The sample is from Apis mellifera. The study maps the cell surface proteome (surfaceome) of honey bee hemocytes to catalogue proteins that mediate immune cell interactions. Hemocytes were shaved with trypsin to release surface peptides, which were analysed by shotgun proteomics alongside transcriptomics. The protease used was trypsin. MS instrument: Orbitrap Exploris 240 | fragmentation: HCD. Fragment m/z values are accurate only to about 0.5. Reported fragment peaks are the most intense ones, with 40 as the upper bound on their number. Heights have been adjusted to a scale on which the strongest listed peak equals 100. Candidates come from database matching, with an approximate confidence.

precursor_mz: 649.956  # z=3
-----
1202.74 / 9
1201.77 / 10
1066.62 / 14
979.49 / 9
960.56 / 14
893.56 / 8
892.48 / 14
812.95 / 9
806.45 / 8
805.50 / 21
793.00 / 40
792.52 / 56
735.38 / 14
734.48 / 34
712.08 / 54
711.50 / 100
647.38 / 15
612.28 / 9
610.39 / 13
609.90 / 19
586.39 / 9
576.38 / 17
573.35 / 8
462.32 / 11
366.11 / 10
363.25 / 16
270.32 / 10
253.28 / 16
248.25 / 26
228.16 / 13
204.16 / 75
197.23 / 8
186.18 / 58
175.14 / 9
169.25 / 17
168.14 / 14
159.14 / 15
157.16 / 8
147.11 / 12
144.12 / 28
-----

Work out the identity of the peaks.
147.11 → y1
248.25 → y2
363.25 → y3
462.32 → y4
576.38 → y5
647.38 → y6
734.48 → y7
805.50 → y8
892.48 → y9
979.49 → y10
1066.62 → y11
159.14 → b2
228.16 → b3-H2O
735.38 → y7 iso1
806.45 → y8 iso1
893.56 → y9 iso1

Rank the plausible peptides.
ASSGSGNSYASSSASANVDTK (99%)

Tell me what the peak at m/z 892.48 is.
At m/z 892.48: y9, corresponding to the last 9 residues (SASANVDTK), charge 1+.